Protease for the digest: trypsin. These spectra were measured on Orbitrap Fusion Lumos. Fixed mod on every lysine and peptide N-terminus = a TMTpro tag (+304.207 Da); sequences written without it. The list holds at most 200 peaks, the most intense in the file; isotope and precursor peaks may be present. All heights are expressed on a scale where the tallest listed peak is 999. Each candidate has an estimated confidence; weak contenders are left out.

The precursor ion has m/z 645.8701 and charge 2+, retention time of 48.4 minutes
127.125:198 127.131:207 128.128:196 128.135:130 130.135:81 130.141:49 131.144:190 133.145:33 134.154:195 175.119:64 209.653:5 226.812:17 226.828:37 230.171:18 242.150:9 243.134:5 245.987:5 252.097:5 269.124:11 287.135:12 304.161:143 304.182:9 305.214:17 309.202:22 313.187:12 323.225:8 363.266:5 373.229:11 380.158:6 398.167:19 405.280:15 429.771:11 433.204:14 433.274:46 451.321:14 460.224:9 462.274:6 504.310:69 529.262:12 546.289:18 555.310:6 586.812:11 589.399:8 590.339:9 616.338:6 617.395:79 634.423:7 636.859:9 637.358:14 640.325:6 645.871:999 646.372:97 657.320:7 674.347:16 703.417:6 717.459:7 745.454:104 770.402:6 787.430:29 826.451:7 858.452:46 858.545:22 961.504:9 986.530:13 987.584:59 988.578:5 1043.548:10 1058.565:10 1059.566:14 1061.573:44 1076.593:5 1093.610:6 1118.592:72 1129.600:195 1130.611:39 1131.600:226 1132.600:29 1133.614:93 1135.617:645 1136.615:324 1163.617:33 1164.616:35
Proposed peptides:
1. QALQLEER [99%]
Error: -0.6 ppm
Matched intensity: 60%
Bond coverage: 7 of 7
Neutral mass: 1289.726 Da
Stretches of unproven order: none
Fragment assignments: y1 at 175.119, y2 at 304.161, y3 at 433.204, y4 at 546.289, y5 at 674.347, y6 at 787.430, b1 at 433.274, b2 at 504.310, b3 at 617.395, b4 at 745.454, b5 at 858.545, b6 at 987.584, y2-NH3 at 287.135, y4-NH3 at 529.262, y5-NH3 at 657.320, y6-NH3 at 770.402, a1 at 405.280, a3 at 589.399, a4 at 717.459, precursor-H2O++ at 636.859, precursor-NH3++ at 637.358, precursor++ at 645.871, internal-ALQ at 313.187, cleaved tag at 305.214, tag reporter at 127.125, tag reporter at 127.131, tag reporter at 128.128, tag reporter at 128.135, tag reporter at 130.135, tag reporter at 130.141, tag reporter at 131.144, tag reporter at 133.145, tag reporter at 134.154, precursor++ iso1 at 646.372, b6 iso1 at 988.578